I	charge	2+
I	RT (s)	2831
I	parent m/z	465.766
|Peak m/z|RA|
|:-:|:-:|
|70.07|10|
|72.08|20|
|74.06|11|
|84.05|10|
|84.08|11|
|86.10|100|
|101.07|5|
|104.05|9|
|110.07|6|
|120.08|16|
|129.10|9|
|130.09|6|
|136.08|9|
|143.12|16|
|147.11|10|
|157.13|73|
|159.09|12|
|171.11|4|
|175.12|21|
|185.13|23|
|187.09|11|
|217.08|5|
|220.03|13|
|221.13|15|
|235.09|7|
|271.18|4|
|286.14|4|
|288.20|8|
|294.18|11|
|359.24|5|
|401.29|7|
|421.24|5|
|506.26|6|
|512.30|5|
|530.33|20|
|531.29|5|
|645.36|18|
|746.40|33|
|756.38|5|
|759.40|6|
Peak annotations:
86.10: immonium L/I
157.13: a2+
746.40: y6+
185.13: b2+
175.12: y1+
530.33: y4+
645.36: y5+
74.06: immonium T
84.05: immonium E-H2O
288.20: y2+
401.29: y3+
421.24: y7-H2O++
217.08: int TD
271.18: y2-NH3+
Peptide call: ALTDEIIR, high
Modifications: none; Explained intensity: 59%; Bond coverage: 6 of 7; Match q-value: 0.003; Termini: one end was not made by the enzyme; Stretches of unproven order: A1-L2

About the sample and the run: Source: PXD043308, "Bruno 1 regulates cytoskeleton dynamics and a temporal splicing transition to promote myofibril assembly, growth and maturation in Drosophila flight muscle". The sample material stems from Drosophila melanogaster. Protease used: trypsin. Instrument and fragmentation method: Q Exactive HF, HCD.